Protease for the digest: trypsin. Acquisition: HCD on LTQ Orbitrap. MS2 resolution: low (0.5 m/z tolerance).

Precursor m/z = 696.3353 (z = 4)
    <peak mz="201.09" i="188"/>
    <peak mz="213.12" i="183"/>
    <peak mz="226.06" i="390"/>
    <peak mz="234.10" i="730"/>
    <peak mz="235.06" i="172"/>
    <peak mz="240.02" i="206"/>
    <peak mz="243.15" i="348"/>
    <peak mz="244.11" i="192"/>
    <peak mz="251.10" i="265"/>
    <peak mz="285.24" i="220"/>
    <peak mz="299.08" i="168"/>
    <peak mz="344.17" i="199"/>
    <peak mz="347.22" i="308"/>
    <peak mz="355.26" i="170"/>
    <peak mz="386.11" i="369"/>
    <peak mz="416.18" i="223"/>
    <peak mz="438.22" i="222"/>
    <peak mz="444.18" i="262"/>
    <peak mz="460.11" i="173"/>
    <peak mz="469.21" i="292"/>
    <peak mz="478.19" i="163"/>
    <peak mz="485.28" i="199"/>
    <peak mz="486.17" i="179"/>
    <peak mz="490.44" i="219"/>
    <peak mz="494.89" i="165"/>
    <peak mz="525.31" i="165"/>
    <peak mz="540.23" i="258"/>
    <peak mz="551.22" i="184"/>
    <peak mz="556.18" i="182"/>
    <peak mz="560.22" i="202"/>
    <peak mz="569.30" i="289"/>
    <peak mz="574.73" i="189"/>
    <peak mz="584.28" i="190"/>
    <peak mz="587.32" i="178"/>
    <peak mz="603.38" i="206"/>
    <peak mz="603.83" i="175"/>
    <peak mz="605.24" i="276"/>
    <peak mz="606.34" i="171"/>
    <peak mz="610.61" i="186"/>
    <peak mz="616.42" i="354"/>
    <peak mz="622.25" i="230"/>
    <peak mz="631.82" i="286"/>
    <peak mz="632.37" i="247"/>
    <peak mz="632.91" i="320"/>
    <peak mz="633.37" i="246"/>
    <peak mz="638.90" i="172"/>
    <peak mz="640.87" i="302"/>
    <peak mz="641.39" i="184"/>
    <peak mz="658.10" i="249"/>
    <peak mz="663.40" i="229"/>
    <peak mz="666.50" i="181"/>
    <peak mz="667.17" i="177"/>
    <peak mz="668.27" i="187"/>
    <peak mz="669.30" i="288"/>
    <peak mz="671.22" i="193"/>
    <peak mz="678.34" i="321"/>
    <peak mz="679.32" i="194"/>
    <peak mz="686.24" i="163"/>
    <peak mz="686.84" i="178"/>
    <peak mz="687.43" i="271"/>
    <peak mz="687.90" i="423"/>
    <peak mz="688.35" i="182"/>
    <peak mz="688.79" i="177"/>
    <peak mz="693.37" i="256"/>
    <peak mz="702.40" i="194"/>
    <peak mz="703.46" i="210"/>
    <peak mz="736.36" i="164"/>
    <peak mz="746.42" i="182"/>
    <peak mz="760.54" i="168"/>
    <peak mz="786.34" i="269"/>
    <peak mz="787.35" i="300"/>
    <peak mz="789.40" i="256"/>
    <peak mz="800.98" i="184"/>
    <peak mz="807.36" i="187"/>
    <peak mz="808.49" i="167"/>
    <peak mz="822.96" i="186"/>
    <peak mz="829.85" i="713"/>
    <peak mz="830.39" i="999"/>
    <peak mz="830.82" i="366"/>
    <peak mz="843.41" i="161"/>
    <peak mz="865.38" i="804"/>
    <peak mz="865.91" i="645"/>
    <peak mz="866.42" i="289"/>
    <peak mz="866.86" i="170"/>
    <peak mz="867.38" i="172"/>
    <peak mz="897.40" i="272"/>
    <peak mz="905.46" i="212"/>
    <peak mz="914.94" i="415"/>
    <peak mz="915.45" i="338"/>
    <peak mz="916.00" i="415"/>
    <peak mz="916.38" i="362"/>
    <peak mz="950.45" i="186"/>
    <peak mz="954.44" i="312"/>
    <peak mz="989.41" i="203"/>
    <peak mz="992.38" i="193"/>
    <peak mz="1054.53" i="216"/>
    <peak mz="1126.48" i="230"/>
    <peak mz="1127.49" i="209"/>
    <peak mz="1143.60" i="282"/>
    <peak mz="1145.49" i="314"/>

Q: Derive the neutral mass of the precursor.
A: Mass (neutral) 2781.312 Da, computed as (m/z − 1.00728) × 4.

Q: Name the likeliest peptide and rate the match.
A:
#1 NKTSTTSSM(ox)VASAEQPRGNVDEELSK: confident, 99%

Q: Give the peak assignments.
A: [(234.10, "y2"), (347.22, "y3"), (605.24, "y5"), (786.34, "y14^2"), (830.39, "y15^2"), (865.38, "y16^2"), (914.94, "y17^2"), (243.15, "b2"), (344.17, "b3"), (807.36, "b8"), (954.44, "b9"), (587.32, "y5-H2O"), (789.40, "b8-H2O"), (632.91, "b13-H2O^2"), (916.38, "y8-NH3 or b18-H2O^2")]

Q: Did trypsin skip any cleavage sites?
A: 2 altogether: after K2 and R17.

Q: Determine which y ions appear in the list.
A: y2, y3, y5, y14, y15, y16 and y17.

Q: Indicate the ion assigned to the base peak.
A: For m/z 830.39, the assignment is y15^2: the last 15 residues (SAEQPRGNVDEELSK), charge 2+.